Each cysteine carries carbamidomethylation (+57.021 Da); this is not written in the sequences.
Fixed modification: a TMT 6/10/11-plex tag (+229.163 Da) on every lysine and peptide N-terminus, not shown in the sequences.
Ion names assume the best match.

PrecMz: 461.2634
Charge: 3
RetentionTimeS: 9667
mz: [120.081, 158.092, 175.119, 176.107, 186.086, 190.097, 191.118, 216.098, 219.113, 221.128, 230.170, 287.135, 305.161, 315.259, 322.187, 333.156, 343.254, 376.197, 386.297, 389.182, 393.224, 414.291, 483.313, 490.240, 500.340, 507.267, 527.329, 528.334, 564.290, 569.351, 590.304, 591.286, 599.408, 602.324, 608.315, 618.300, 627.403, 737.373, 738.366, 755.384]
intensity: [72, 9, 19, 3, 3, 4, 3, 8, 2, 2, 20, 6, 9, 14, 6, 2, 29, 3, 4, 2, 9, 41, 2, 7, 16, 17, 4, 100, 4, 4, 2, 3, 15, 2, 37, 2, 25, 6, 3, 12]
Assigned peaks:
120.081  immonium F
158.092  y1-NH3
175.119  y1
186.086  internal AN
191.118  internal AF-CO
216.098  internal TN
219.113  internal AF
230.170  cleaved tag
287.135  internal TNA
305.161  y2-NH3
315.259  a1
322.187  y2
333.156  internal NAF
343.254  b1
376.197  y3-NH3
386.297  a2
393.224  y3
414.291  b2
490.240  y4-NH3
500.340  a3
507.267  y4
528.334  b3
590.304  y5-H2O
591.286  y5-NH3
599.408  a4
608.315  y5
627.403  b4
737.373  y6-H2O
755.384  y6
Best match: IANVFTNAFR
Probability correct: 0.99
Mods: only the fixed ones; Monoisotopic mass: 1380.7717 Da; Error: -2.4 ppm; Intensity explained: 94%; Backbone bonds with an ion: 9 of 9; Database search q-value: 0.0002; Source protein: Myeloperoxidase (MPO, P05164); Species: Homo sapiens; Measured neutral mass: 1380.768 Da

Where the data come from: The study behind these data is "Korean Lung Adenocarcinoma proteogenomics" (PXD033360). Sampled organism(s): Homo sapiens. Sample conditions: material: lung tissue; clinical group: never-smoker lung adenocarcinoma without EGFR or ALK alteration; extract: tryptic peptides, high-pH reversed-phase fraction, global proteome; fraction: 4. The digest was prepared with trypsin. Acquisition: HCD on Q Exactive.